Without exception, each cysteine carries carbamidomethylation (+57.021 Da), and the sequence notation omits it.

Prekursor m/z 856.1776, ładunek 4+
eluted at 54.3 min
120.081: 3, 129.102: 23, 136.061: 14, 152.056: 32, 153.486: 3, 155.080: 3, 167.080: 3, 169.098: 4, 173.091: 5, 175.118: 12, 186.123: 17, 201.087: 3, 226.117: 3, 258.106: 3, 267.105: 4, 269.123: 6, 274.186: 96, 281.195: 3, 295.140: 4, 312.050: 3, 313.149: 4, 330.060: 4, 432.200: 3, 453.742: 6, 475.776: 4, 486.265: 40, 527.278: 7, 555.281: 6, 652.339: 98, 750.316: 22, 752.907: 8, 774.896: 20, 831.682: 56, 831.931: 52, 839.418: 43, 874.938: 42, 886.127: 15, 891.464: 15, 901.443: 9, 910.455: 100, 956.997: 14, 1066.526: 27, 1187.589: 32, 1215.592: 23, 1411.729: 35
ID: ERPQPVQAFSSALHEAAPSQLEGKLPS[Phospho]PDVR
Probability correct: 99%
Theoretical neutral mass: 3420.6827 Da; Error: -0.4 ppm; Matched intensity: 86%; Bonds covered: 14 of 30; Organism: Homo sapiens; Neutral mass: 3420.681 Da; Order taken from the database: E1-A8, S10-L13, P18-Q20, L21-E22, G23-K24, P26-S27, P28-D29
Assigned peaks: 910.455 -> b17²⁺, 652.339 -> y6-H3PO4, 274.186 -> y2, 831.682 -> parent-H3PO4⁴⁺, 831.931 -> parent-H3PO4⁴⁺ isotope, 839.418 -> b15²⁺, 874.938 -> b16²⁺, 486.265 -> y4, 1411.729 -> b13, 1187.589 -> b22²⁺, 1066.526 -> b20²⁺, 750.316 -> y6, 774.896 -> b14²⁺, 186.123 -> int(GK), 891.464 -> b25³⁺, 956.997 -> y18-H3PO4²⁺, 175.118 -> y1, 901.443 -> b17-H2O²⁺, 752.907 -> y14-H3PO4²⁺, 527.278 -> b9²⁺, 269.123 -> b2-NH3, 555.281 -> y5-H3PO4, 453.742 -> b8²⁺, 173.091 -> int(EA-CO), 475.776 -> y9-H3PO4²⁺, 313.149 -> int(PSQ), 169.098 -> int(AP), 295.140 -> int(PSQ-H2O), 267.105 -> int(HE), 432.200 -> y7²⁺, 120.081 -> imm F, 226.117 -> int(PQ), 201.087 -> int(EA)

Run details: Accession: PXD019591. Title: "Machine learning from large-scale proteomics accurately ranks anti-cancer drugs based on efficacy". The sample was obtained from Homo sapiens. Sample conditions: material: cancer cell line. Digestion protease: trypsin. Note that the instrument was Q Exactive Plus.